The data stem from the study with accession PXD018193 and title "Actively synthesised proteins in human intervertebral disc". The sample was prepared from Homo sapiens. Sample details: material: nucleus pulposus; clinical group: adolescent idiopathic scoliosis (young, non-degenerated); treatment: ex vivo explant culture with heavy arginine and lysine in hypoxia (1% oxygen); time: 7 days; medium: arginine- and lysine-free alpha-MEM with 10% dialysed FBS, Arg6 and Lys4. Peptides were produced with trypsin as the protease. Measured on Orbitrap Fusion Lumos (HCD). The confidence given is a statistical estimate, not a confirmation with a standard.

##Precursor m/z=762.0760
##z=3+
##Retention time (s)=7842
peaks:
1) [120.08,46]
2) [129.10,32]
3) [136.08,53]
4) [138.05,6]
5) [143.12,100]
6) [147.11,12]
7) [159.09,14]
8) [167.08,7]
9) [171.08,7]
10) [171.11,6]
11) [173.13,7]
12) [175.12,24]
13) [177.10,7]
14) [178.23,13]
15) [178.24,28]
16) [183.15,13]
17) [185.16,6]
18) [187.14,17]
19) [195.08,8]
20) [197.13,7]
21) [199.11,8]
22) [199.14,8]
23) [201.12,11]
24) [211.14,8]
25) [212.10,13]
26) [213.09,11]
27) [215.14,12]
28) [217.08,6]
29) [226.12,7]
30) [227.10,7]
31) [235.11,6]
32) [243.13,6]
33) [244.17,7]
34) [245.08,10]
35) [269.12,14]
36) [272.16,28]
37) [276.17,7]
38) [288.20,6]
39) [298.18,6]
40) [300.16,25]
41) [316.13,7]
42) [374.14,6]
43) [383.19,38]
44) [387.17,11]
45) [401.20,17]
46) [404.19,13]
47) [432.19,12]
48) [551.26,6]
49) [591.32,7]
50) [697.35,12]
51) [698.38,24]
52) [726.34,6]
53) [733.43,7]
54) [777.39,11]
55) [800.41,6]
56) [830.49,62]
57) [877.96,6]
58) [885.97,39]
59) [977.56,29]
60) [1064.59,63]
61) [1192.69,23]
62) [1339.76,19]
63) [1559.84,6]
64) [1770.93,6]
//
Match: [+57.0215]-IETIPNGYFKSFPNLAFIR (0.85)
Chemical formula: C109H162N26O28 | Calculated monoisotopic mass: 2283.2052 Da | Mass error: +0.4 ppm | Bonds covered: 13 of 18 | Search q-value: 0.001 | Taxon: Homo sapiens | Order not fixed by the main ion series: P5-N6, G7-Y8, N14-F17
Identified fragments: 120.08 is immonium F | 136.08 is immonium Y | 143.12 is a1 | 171.11 is b1 | 175.12 is y1 | 183.15 is IP-CO internal | 187.14 is TI-CO internal | 197.13 is TI-H2O internal | 211.14 is IP internal | 212.10 is PN internal | 215.14 is TI internal | 235.11 is SF internal | 269.12 is PNG internal | 272.16 is a2 | 276.17 is FK internal | 288.20 is y2 | 300.16 is b2 | 383.19 is b3-H2O | 401.20 is b3 | 432.19 is PNGY internal | 733.43 is y6 | 830.49 is y7 | 885.97 is y15++ | 977.56 is y8 | 1064.59 is y9 | 1192.69 is y10 | 1339.76 is y11 | 1559.84 is y13 | 1770.93 is y15